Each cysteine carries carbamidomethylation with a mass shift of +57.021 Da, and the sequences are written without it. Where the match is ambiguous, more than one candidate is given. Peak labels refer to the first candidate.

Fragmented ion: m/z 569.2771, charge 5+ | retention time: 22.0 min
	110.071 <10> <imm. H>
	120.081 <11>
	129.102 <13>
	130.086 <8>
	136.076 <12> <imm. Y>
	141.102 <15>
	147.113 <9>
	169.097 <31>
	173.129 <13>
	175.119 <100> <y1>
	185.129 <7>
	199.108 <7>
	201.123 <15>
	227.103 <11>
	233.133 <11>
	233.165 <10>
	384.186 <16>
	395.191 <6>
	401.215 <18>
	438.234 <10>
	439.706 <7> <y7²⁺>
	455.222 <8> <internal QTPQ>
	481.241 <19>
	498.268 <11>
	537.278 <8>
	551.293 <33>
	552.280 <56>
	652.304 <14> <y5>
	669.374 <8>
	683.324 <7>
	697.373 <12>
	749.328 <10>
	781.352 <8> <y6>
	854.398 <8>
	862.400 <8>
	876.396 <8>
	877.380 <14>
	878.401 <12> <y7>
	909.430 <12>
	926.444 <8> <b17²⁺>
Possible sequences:
1. GSLQTPQNRPHGHQSPELPEGYEQR	probable, 90%
Chemical formula: C120H184N40O41
Calculated mass: 2841.3543 Da
Precursor mass error: -1.8 ppm
Share of listed intensity explained: 30%
Bond coverage: 5 of 24
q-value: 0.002
Organism: Homo sapiens
Neutral mass: 2841.349 Da
Residues the ladder does not order: G1-E17, G21-Q24

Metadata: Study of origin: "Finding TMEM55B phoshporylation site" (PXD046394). The biological source of the sample is Homo sapiens. Experimental condition: strain: U2OS; material: cells; genotype: TMEM55B wild type-GFP expression (adenovirus); treatment: sodium arsenite; dose: 300 µM; time: 2 h; extract: GFP pull-down, gel band, chymotrypsin digest. Fragmentation was carried out by HCD, with Orbitrap Fusion Lumos as the instrument.